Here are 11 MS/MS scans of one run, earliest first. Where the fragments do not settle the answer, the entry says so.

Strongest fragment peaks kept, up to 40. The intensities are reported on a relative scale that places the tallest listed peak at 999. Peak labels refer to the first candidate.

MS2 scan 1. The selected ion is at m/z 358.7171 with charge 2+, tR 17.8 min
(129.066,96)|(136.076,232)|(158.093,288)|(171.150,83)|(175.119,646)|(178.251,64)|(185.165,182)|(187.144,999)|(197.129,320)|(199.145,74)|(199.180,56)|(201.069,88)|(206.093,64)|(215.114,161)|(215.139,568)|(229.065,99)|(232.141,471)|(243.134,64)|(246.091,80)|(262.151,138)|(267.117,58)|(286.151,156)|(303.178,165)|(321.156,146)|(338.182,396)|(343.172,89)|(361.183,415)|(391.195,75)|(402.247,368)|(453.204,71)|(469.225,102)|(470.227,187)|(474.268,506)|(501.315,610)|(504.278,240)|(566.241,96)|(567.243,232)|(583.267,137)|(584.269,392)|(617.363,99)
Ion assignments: 185.165: a2 | 504.278: y5 | 617.363: y6
Best hit: VIAATNK 40%; or none of these 60%

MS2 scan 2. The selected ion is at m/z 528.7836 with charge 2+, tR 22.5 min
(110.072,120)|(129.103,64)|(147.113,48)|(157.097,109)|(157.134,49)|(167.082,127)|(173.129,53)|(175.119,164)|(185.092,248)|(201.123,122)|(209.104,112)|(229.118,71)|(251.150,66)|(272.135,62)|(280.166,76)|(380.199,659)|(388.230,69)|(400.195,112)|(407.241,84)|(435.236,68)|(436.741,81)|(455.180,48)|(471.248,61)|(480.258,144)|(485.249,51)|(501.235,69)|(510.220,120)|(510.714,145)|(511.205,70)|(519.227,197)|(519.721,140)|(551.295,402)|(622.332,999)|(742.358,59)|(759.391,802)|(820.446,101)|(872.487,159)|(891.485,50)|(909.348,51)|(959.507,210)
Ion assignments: -
Best hit: unknown

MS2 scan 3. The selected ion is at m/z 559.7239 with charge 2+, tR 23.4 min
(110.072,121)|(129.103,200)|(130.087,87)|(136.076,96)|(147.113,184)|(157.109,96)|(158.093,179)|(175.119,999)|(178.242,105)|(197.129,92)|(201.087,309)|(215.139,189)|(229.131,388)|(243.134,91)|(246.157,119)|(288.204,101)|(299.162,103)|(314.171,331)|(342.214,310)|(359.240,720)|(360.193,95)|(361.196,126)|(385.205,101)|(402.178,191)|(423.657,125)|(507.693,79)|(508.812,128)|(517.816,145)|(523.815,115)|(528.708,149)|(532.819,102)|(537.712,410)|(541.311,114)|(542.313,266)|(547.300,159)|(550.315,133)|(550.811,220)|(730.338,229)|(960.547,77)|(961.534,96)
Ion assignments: -
Best hit: unassigned

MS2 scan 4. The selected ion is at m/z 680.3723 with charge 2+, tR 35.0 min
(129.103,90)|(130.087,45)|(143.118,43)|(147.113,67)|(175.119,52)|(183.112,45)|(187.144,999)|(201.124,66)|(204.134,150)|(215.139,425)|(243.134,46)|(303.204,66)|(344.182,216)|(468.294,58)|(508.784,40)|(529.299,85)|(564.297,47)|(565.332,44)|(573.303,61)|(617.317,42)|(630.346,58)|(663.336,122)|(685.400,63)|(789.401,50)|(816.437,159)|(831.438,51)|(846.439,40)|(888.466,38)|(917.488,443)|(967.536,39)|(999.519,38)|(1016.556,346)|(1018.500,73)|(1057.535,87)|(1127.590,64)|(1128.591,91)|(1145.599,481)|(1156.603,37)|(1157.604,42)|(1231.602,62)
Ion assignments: -
Best hit: none found

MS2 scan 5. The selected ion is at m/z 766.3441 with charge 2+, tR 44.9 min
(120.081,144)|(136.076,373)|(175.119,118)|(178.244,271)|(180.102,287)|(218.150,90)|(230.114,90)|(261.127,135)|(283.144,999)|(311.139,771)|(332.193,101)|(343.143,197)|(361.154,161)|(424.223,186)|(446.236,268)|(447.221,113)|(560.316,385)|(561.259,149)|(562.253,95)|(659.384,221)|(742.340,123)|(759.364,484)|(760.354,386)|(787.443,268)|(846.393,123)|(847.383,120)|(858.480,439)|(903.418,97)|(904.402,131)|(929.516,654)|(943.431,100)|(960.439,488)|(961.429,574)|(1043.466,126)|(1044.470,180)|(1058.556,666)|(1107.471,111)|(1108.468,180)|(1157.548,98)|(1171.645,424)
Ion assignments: 120.081: immonium F | 136.076: immonium Y | 218.150: y2 | 261.127: LM[Oxidation] internal | 283.144: a2 | 311.139: b2 | 332.193: y3 | 424.223: b3 | 446.236: y4 | 561.259: y5 | 742.340: y7-NH3 | 759.364: y7 | 846.393: y8 | 903.418: y9 | 960.439: y10 | 1107.471: y11 | 1108.468: y11 isotope
Best hit: YFLM[Oxidation]GGSPTDNNAK picked at isotope +1 90%
Apparently also in the isolation window: MTQLEAAQVGQVTR (2+), giving 175.119: y1 | 361.154: b3 | 560.316: y5 | 659.384: y6 | 787.443: y7 | 858.480: y8 | 929.516: y9 | 1058.556: y10 | 1171.645: y11

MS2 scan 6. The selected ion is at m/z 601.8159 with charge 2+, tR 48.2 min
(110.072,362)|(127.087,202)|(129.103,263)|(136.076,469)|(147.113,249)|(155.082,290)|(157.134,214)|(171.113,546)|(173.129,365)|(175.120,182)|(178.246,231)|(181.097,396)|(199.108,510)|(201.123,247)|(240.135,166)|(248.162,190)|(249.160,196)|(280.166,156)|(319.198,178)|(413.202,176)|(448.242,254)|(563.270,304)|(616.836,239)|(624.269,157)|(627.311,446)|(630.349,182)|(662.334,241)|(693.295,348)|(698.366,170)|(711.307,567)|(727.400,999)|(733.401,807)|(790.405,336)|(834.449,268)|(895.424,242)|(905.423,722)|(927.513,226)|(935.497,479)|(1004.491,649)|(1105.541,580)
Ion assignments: -
Best hit: unassigned
Seems to contain ions of: AGVHSGDSIAIYPAHSLPPGVTEK (4+), giving 147.113: y1 | 624.269: b7 | 630.349: y6 | 711.307: b8 | 727.400: y7 | 895.424: b10 | 927.513: y9

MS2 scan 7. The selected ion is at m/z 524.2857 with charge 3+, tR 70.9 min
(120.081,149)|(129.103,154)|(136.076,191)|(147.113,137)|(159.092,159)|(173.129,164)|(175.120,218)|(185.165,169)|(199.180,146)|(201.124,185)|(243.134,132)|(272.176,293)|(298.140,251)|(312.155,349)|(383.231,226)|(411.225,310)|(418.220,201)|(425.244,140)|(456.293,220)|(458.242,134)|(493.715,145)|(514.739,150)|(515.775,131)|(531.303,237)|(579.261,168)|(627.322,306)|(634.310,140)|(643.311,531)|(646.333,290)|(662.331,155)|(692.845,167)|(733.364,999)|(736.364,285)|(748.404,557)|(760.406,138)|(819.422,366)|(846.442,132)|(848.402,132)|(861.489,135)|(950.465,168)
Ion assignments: 129.103: y1-H2O | 147.113: y1 | 627.322: b5 | 760.406: y6
Best hit: RLNDQLAEIIEEK 40%; or none of these 60%

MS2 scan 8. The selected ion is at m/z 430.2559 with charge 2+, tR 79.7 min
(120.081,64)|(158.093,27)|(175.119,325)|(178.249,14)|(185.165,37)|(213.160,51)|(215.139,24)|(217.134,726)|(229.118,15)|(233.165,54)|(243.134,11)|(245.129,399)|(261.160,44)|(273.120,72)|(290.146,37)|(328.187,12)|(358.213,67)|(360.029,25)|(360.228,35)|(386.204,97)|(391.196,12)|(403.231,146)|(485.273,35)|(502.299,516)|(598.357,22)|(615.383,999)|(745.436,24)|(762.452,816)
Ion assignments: -
Best hit: not identified

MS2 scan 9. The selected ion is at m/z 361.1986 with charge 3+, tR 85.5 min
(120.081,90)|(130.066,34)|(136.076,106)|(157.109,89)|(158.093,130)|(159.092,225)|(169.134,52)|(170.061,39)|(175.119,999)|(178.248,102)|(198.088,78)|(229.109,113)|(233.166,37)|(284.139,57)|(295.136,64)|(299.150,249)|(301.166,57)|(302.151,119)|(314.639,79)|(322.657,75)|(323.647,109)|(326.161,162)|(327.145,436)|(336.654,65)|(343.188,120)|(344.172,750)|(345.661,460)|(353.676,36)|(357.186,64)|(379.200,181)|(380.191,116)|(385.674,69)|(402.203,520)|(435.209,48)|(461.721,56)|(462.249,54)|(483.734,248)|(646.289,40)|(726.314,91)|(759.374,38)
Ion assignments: -
Best hit: unassigned

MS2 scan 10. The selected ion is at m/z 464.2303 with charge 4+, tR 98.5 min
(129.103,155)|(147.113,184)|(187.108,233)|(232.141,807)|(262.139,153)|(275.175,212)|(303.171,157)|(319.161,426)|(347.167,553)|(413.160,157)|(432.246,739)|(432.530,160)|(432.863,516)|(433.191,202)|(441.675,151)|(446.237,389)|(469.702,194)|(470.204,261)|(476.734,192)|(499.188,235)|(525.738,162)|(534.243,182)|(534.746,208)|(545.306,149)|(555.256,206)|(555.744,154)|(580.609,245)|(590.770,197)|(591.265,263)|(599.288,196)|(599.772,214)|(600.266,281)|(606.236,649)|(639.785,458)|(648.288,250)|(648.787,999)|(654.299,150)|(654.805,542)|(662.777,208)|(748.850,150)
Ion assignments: -
Best hit: no reliable match

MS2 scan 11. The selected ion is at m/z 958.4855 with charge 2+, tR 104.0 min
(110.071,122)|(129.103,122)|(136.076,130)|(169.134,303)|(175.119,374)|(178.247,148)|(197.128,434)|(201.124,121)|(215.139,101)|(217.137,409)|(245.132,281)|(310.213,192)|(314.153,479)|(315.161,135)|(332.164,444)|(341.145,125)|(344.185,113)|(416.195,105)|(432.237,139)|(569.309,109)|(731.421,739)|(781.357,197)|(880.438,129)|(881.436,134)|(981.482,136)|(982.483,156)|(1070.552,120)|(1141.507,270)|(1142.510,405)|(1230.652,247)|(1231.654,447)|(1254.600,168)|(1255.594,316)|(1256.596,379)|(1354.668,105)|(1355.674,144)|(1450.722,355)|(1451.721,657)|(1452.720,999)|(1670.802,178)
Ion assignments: 175.119: y1 | 201.124: a2 | 569.309: y5 | 981.482: y9-H2O | 982.483: y9-NH3 | 1070.552: y10 | 1670.802: y15-NH3
Best hit: EVLEDFLAESTLPAPER 40%; or EREELEEQVRELEAR picked at isotope +1 15%; or none of these 45%
More than one sequence is compatible with the scan.
Apparently also in the isolation window: MLSMPVIC[Carbamidomethyl]TVGYEAWR (2+), giving 245.132: b2 | 332.164: b3 | 432.237: y3 | 781.357: y6 | 1141.507: y9 | 1254.600: y10 | 1450.722: y12

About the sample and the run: Origin (species): Moorella thermoacetica ATCC 39073. Proteomics of the Moorella thermoacetica-CdS photosynthetic biohybrid system, aiming to clarify electron transport, CO2 fixation and energy production. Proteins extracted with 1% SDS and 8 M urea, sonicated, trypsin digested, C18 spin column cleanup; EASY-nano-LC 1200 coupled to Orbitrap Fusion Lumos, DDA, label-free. Experimental condition: strain: ATCC 39073. Digestion of the proteins employed trypsin. The fragmentation method was HCD, and the measurements were made on Orbitrap Fusion Lumos.